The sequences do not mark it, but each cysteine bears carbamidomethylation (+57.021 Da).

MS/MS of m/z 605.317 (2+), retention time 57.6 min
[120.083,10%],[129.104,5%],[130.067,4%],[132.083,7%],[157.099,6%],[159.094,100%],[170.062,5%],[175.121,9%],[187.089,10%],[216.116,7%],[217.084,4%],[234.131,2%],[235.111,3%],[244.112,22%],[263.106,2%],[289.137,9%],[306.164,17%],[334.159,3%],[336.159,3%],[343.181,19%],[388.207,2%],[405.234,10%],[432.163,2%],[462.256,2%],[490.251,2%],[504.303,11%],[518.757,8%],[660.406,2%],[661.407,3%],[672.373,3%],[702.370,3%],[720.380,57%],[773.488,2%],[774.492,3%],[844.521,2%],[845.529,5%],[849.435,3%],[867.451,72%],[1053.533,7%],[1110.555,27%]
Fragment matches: imm(F) 120.083; a2 129.104; b2 157.099; imm(W) 159.094; y1 175.121; internal GW-CO 216.116; internal DT 217.084; internal FD-CO 235.111; internal GW 244.112; internal FD 263.106; y2-NH3 289.137; y2 306.164; internal WF 334.159; b3 343.181; y3-NH3 388.207; y3 405.234; a4 462.256; b4 490.251; y4 504.303; y8-NH3 2+ 518.757; y6-H2O 702.370; y6 720.380; y7-H2O 849.435; y7 867.451; y8 1053.533; y9 1110.555
Assignment: VGWFDTVVMR
Est. probability: 0.99
PTMs: none
Formula: C56H84N14O14S
Monoisotopic mass: 1208.6012 Da
Intensity explained: 88%
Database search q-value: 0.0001
Observed mass: 1208.619 Da

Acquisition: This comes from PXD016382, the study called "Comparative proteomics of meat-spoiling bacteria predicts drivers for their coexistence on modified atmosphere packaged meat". The sample: material: bacterial cells; medium: meat simulation medium; time: exponential growth phase. Protease for the digest: trypsin. Instrument: Q Exactive HF-X, HCD.